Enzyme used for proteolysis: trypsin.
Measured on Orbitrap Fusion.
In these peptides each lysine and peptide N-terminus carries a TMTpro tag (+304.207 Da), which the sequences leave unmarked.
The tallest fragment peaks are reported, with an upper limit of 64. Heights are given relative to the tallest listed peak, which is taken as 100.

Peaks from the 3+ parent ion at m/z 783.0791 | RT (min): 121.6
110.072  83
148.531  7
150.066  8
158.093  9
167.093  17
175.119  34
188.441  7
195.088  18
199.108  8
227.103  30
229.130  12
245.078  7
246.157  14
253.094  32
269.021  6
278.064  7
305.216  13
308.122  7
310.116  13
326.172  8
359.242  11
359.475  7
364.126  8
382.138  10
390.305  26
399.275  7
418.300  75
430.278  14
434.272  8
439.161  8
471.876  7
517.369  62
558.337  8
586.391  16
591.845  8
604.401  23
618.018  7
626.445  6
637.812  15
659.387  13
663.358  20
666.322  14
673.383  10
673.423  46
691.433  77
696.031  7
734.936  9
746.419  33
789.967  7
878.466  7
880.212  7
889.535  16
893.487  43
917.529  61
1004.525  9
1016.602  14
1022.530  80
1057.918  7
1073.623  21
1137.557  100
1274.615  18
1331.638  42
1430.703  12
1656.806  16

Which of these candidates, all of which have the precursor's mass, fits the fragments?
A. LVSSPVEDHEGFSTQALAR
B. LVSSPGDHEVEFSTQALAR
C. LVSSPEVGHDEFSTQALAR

Option C: LVSSPEVGHDEFSTQALAR.

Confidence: very strong, 99%
Peak assignments: 110.072 (immonium H), 158.093 (y_1-NH3), 167.093 (internal GH-CO), 175.119 (y_1), 195.088 (internal GH), 199.108 (internal PE-CO), 227.103 (internal PE), 229.130 (y_2-NH3), 245.078 (internal DE), 246.157 (y_2), 253.094 (internal HD), 305.216 (whole tag), 310.116 (internal GHD), 326.172 (internal PEV), 359.242 (y_3), 364.126 (internal HDE-H2O), 382.138 (internal HDE), 390.305 (a_1), 418.300 (b_1), 430.278 (y_4), 439.161 (internal GHDE), 517.369 (b_2), 558.337 (y_5), 586.391 (b_3-H2O), 604.401 (b_3), 637.812 (y_11²⁺), 659.387 (y_6), 663.358 (b_10²⁺), 666.322 (y_12²⁺), 673.423 (b_4-H2O), 691.433 (b_4), 746.419 (y_7), 889.535 (a_6), 893.487 (y_8), 917.529 (b_6), 1004.525 (y_9-H2O), 1016.602 (b_7), 1022.530 (y_9), 1073.623 (b_8), 1137.557 (y_10), 1274.615 (y_11), 1331.638 (y_12), 1430.703 (y_13), 1656.806 (y_15)